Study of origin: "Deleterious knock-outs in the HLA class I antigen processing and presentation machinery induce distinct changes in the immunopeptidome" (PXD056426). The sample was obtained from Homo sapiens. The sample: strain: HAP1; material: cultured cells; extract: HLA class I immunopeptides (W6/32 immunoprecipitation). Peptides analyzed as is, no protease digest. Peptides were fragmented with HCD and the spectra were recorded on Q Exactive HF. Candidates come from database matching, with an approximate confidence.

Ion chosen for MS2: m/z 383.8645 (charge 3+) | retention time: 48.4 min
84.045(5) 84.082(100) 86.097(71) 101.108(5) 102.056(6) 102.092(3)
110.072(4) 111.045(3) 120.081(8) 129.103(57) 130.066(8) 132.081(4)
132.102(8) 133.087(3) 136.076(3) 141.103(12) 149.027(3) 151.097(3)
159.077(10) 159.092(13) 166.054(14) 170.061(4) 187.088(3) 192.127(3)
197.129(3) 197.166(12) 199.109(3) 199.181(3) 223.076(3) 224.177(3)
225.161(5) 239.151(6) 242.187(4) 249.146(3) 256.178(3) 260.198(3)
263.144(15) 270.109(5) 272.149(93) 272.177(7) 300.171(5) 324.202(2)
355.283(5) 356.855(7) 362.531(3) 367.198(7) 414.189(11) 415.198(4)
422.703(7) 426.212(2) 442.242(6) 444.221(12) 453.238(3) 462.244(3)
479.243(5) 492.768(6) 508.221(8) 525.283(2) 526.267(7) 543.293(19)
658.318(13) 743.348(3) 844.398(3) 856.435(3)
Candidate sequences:
1. KLWDVREGM(ox) (0.95)
2. KLWDIRDGM(ox) (0.05)
The evidence is split between these peptides.
Modifications: oxidation on M9 | Chemical formula: C50H80N14O15S | Matched intensity: 67% | Bond coverage: 5 of 8 | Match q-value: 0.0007 | Protein match: Guanine nucleotide-binding protein G(I)/G(S)/G(T) subunit beta-1 (GNB1, P62873) | Location: 209-217 | Organism: Homo sapiens | Observed mass: 1148.572 Da | Residues the ladder does not order: K1-L2, W3-D4, R6-E7
Fragment assignments (first sequence): 84.045 (immonium E-H2O); 84.082 (immonium K-NH3); 86.097 (immonium L/I); 101.108 (a_1); 102.056 (immonium E); 159.077 (y_2-CH4SO); 159.092 (immonium W); 166.054 (y_1); 223.076 (y_2); 224.177 (b_2-H2O); 225.161 (b_2-NH3); 242.187 (b_2); 256.178 (int(VR)); 263.144 (b_4-H2O^2); 272.149 (b_4^2); 272.177 (int(LW-CO)); 300.171 (int(LW)); 362.531 (p-CH4SO^3); 415.198 (int(LWD)); 442.242 (int(VREG)); 444.221 (y_4-CH4SO); 492.768 (b_8^2); 508.221 (y_4); 525.283 (b_4-H2O); 526.267 (b_4-NH3); 543.293 (b_4); 658.318 (y_6-CH4SO); 844.398 (y_7-CH4SO)